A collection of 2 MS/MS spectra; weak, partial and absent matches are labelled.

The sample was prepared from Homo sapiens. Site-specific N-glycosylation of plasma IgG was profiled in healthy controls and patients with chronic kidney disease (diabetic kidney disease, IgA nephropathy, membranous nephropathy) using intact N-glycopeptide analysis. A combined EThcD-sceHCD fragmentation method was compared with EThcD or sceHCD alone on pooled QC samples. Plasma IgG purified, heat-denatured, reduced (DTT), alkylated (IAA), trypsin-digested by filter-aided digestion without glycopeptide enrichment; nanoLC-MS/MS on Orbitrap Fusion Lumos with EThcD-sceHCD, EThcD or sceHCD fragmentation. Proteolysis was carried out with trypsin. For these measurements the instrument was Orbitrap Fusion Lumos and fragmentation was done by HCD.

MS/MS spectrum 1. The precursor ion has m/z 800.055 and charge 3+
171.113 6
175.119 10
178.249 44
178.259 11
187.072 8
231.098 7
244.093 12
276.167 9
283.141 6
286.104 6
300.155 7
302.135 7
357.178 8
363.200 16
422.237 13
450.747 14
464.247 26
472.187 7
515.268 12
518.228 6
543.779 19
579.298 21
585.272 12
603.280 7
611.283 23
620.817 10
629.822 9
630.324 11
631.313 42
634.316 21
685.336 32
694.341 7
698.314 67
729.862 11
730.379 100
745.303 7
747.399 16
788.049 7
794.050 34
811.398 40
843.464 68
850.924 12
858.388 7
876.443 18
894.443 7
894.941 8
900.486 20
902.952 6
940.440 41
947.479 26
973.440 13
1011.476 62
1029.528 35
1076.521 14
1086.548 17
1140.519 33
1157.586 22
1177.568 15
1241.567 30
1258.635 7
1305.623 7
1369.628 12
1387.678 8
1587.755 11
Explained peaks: 175.119: y1 +R, 850.924: y15(2+), 894.443: y16(2+) +S, 611.283: b5, 698.314: b6 +S, 794.050: precursor-H2O(3+), 894.941: y16(2+)+i
Peptide candidates:
1. GYM(diox)KVSMFVLGTGDEPPPERR	long shot, 35%

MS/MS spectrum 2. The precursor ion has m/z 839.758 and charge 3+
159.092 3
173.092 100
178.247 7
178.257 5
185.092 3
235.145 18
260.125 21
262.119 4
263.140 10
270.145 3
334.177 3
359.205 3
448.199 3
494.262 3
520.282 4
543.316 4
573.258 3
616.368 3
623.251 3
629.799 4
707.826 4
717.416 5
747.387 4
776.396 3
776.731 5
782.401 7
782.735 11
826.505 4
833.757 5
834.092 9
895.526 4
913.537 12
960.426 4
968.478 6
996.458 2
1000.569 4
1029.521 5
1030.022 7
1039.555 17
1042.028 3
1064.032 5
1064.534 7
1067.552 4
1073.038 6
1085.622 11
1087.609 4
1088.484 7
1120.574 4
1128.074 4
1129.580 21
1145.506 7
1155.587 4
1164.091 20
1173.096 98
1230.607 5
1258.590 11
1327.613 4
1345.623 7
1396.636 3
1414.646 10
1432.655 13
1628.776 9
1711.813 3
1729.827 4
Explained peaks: 1073.038: y18(2+), 1129.580: y19(2+) +I, 1145.506: b9, 573.258: b9(2+), 1258.590: b10 +I, 629.799: b10(2+), 1064.032: y18-H2O(2+), 1064.534: y18-NH3(2+), 1120.574: y19-H2O(2+)
Peptide candidates:
1. EEINELNRM(ox)IQRLTAEVENAK picked at isotope +1	long shot, 35%